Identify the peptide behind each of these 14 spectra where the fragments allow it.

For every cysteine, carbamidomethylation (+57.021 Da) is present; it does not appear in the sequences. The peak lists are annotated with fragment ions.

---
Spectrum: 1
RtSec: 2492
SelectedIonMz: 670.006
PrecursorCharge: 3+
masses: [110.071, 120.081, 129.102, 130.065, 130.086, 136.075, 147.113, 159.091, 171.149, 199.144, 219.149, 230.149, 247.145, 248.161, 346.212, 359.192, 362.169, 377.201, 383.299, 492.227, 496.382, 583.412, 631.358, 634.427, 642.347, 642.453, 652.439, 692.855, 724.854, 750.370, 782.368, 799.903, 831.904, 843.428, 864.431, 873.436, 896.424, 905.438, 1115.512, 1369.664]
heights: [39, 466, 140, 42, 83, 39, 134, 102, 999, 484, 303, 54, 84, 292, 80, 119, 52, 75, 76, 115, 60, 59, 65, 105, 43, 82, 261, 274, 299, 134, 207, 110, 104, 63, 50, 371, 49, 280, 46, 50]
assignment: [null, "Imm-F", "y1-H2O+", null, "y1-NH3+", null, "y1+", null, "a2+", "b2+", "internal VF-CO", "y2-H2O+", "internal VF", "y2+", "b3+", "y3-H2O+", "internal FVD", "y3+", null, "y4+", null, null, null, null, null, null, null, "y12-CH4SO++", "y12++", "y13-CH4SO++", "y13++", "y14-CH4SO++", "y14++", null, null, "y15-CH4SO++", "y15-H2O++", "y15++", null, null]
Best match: VVFVDLRPDTM[+15.9949]NIDETK - secure
PTMs: oxidation on M11
Bond coverage: 8 of 16

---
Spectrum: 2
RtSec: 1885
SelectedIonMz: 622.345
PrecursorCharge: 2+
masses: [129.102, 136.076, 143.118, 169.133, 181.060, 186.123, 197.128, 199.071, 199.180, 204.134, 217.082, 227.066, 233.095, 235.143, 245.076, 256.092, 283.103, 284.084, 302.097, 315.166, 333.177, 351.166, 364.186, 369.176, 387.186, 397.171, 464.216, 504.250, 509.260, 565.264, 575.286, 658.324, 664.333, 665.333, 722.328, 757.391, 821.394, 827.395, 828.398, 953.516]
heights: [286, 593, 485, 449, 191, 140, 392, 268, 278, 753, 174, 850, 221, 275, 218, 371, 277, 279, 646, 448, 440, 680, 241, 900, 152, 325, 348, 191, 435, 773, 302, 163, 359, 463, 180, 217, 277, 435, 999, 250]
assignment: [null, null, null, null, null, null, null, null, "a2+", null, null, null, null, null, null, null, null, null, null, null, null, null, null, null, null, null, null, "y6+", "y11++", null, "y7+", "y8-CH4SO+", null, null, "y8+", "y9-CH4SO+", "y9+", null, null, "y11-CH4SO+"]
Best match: LIPVVM[+15.9949]AGGAGSR - probable
PTMs: oxidation on M6
Bond coverage: 5 of 12

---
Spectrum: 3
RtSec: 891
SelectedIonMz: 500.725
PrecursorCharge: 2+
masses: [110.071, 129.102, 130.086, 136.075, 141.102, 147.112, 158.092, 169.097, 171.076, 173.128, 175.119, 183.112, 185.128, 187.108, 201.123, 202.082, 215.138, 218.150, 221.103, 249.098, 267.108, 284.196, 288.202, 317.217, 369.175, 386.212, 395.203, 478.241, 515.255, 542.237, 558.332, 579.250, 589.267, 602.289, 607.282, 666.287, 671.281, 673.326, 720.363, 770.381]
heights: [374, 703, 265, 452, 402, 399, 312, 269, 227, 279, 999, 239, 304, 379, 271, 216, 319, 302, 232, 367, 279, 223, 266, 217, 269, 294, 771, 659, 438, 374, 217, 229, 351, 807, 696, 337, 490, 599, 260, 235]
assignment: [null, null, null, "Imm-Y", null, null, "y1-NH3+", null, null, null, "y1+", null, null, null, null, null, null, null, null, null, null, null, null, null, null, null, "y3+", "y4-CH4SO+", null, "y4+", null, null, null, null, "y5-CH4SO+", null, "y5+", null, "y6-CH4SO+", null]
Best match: ESLEM[+15.9949]GYR - secure
PTMs: oxidation on M5
Bond coverage: 4 of 7

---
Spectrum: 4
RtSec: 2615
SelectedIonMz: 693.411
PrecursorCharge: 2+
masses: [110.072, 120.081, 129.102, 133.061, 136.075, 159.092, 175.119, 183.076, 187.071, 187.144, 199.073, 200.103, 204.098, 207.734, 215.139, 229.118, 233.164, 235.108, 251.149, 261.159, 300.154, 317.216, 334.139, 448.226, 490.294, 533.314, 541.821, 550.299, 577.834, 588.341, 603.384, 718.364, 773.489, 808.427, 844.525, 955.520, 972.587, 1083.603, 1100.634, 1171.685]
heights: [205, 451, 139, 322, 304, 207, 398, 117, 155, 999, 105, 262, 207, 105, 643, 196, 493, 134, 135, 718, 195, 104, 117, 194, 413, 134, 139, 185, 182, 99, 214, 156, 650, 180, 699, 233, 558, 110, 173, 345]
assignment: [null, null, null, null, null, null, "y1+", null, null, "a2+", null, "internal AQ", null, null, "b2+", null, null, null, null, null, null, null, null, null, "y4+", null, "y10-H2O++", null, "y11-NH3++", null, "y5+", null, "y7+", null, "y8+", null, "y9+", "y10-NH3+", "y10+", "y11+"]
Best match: TLAQQAGLITTLR - secure
PTMs: none
Bond coverage: 8 of 12

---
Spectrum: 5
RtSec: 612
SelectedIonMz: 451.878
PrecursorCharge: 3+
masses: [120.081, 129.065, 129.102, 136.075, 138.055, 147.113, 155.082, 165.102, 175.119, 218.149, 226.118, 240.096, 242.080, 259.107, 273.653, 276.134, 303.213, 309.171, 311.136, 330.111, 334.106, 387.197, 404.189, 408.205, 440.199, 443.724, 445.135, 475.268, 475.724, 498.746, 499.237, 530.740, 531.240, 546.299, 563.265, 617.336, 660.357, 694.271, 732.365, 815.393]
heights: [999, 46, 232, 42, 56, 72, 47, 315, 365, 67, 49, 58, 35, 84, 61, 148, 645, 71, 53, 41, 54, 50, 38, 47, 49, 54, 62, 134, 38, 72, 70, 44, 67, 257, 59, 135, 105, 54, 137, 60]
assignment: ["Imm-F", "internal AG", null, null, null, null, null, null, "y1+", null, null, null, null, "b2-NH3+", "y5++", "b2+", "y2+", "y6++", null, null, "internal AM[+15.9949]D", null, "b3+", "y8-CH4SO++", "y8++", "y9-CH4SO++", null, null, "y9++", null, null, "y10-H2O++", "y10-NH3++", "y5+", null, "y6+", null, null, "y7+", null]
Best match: FQQAM[+15.9949]DAAGDKR - secure
PTMs: oxidation on M5
Bond coverage: 8 of 11

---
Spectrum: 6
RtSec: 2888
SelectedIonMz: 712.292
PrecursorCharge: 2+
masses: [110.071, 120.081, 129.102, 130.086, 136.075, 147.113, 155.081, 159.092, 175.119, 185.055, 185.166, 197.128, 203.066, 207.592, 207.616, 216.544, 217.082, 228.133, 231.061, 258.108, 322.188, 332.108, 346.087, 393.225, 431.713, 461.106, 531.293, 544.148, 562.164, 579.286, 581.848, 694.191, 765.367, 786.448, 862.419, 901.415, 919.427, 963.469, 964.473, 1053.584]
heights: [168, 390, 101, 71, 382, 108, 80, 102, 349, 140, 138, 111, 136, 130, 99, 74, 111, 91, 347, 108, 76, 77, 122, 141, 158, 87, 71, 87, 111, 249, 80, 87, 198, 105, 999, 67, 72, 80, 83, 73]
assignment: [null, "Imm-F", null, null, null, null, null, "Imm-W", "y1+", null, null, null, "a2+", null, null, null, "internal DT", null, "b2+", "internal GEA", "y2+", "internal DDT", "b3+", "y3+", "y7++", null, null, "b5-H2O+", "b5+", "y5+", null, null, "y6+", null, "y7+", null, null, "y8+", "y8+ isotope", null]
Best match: DDDDTPWGEAFR - secure
PTMs: none
Bond coverage: 9 of 11

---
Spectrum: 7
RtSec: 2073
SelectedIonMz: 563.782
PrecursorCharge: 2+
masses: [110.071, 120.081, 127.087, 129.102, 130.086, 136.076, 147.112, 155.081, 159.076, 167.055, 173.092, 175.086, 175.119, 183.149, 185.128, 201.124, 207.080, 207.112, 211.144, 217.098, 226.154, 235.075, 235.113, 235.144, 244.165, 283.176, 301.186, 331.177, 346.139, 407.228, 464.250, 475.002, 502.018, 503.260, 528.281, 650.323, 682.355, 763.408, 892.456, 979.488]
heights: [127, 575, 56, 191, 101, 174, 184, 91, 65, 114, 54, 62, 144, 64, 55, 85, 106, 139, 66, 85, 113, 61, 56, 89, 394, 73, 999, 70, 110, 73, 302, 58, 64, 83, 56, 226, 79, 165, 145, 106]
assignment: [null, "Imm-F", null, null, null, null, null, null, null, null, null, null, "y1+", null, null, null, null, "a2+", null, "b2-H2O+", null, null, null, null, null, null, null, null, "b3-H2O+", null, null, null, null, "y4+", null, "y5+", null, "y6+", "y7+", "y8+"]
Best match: FSELFEQAR - secure
PTMs: none
Bond coverage: 6 of 8

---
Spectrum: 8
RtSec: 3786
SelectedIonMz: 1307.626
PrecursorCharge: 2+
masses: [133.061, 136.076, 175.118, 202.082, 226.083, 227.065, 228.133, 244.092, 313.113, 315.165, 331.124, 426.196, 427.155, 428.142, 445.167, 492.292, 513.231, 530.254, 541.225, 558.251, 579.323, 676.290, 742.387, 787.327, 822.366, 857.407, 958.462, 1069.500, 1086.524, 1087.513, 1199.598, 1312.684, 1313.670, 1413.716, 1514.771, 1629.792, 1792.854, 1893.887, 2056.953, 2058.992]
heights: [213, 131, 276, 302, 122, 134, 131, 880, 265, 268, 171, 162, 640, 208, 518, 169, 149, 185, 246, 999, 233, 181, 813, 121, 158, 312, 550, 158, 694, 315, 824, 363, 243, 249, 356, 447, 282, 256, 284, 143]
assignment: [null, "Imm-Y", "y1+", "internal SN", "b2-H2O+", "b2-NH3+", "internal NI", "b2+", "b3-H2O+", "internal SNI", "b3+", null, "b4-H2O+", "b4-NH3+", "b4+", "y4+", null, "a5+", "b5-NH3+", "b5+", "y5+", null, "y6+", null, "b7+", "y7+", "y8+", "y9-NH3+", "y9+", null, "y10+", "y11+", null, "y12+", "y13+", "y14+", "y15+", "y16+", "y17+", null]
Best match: DQSNIYTYDTTLLQTDYSGLFR - secure
PTMs: none
Bond coverage: 18 of 21

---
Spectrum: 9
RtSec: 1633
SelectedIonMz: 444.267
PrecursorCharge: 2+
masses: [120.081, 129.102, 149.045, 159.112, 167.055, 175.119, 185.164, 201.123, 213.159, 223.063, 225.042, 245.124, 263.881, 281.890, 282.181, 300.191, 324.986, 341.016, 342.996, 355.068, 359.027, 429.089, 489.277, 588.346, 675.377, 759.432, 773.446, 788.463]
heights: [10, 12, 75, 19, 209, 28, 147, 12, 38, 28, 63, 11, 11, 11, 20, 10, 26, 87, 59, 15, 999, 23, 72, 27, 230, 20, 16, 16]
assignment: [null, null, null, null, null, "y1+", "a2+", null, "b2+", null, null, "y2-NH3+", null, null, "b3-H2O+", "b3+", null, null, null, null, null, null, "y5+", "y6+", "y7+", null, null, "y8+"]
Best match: VISVGGLSR - secure
PTMs: none
Bond coverage: 5 of 8

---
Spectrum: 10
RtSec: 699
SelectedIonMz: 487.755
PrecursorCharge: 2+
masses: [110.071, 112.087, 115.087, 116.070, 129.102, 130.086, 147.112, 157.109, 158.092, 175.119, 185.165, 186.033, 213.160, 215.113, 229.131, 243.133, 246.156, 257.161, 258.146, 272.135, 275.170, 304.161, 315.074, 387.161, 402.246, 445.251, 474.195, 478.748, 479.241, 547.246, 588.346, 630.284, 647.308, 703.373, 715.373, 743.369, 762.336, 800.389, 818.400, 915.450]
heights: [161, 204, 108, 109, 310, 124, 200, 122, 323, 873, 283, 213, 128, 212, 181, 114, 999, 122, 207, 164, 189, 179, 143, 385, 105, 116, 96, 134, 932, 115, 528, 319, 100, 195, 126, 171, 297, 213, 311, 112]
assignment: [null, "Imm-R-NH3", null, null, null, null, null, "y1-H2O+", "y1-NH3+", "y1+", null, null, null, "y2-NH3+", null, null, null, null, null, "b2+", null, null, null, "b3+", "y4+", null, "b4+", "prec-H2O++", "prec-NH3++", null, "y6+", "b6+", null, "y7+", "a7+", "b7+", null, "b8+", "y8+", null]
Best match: RDDSVGLGR - secure
PTMs: none
Bond coverage: 8 of 8

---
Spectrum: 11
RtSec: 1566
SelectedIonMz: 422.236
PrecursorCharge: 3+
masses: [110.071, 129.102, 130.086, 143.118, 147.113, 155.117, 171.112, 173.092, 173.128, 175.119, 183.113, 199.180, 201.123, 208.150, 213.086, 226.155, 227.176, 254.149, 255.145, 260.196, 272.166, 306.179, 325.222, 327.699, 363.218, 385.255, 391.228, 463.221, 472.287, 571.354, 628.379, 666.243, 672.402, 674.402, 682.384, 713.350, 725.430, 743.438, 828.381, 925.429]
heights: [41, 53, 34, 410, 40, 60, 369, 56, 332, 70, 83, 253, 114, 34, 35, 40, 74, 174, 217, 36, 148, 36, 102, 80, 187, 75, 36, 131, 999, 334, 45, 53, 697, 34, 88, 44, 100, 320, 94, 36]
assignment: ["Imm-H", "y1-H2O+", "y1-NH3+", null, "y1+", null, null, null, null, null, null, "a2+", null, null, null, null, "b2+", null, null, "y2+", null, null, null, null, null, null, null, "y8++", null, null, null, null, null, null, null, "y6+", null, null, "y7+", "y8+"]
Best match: IILPDNDSHLK - probable
PTMs: none
Bond coverage: 6 of 10

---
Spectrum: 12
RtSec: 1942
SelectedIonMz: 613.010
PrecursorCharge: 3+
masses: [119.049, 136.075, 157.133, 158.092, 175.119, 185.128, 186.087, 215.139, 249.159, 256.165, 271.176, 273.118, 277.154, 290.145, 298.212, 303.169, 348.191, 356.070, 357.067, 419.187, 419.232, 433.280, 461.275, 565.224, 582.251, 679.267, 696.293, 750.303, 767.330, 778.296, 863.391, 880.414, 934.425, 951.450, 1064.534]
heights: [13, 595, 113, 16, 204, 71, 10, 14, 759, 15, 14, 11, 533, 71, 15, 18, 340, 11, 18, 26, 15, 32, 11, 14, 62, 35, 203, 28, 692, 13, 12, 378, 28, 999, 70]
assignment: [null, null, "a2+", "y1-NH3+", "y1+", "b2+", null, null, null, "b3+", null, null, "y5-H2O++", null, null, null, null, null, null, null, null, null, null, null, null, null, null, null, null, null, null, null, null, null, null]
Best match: IAAHLGHPVQLEIEPGR - uncertain

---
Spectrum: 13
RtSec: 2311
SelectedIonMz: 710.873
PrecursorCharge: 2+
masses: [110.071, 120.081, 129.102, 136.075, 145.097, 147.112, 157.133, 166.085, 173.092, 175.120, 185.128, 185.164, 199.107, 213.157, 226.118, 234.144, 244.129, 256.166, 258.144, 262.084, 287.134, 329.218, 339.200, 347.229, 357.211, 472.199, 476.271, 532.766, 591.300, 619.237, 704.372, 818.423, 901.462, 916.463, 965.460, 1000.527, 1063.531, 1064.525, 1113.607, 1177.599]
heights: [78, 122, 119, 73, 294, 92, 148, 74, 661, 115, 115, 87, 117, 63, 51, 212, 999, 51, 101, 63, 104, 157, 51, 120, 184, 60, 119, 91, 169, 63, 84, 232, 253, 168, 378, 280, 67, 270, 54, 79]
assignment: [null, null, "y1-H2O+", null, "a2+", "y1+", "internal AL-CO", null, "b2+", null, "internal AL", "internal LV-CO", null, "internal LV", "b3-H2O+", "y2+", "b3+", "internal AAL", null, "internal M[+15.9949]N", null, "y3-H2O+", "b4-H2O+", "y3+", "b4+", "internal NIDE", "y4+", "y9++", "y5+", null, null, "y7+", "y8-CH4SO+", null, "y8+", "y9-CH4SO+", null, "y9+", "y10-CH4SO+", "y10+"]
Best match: TAALVM[+15.9949]NIDEISK - secure
PTMs: oxidation on M6
Bond coverage: 10 of 12

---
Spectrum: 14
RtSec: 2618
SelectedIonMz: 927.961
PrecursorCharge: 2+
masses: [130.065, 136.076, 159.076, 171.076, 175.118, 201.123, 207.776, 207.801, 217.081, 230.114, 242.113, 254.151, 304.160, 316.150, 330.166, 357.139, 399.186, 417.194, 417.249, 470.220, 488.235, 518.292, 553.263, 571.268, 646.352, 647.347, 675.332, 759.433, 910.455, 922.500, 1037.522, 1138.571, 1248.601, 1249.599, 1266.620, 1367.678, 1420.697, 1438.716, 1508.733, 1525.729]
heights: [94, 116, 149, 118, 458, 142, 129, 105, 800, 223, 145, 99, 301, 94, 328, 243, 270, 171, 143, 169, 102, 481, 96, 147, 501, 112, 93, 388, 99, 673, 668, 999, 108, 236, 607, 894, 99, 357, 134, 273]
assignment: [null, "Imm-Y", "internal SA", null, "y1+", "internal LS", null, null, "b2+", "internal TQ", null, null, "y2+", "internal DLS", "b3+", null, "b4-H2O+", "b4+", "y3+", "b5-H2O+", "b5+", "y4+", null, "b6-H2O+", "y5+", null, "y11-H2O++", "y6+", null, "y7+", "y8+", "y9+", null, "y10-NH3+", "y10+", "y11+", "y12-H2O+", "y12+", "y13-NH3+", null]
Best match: TDLSATQTDYLQTIER - secure
PTMs: none
Bond coverage: 14 of 15

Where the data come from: Digestion enzyme: trypsin. The mass spectrometer used was Q Exactive, with HCD as the fragmentation method.